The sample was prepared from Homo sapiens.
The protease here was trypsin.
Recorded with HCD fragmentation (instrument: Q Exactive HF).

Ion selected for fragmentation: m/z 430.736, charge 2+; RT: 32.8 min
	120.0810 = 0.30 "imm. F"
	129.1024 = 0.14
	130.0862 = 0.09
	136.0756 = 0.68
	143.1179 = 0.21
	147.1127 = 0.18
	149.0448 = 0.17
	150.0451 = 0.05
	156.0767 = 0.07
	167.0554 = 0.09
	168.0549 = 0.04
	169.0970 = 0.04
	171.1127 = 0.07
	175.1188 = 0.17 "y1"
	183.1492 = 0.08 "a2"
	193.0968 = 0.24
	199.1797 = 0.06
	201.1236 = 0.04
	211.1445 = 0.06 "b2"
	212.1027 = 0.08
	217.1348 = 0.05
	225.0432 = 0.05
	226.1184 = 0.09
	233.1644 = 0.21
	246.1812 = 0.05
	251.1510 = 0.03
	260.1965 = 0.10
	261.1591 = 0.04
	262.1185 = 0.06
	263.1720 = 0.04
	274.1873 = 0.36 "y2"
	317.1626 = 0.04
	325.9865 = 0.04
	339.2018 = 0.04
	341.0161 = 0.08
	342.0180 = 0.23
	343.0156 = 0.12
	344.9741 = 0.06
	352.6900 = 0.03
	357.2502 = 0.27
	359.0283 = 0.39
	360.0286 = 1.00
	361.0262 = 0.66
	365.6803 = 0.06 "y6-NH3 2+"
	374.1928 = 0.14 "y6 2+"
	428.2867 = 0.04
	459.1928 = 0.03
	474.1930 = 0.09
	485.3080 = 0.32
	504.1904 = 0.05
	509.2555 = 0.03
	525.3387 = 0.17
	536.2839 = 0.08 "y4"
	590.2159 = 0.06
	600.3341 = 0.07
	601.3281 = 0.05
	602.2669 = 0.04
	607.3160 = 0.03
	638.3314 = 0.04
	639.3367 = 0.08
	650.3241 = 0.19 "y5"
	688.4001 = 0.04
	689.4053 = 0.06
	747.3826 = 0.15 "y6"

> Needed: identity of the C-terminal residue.
Arginine, symbol R.

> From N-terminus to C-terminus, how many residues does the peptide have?
Length: 7 residues.

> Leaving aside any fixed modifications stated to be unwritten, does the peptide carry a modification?
No, there is none to report.

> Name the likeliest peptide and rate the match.
IPNFDVR
Estimated confidence: firm

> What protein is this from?
DNA topoisomerase 2-alpha (TOP2A, P11388), residues 864 to 870.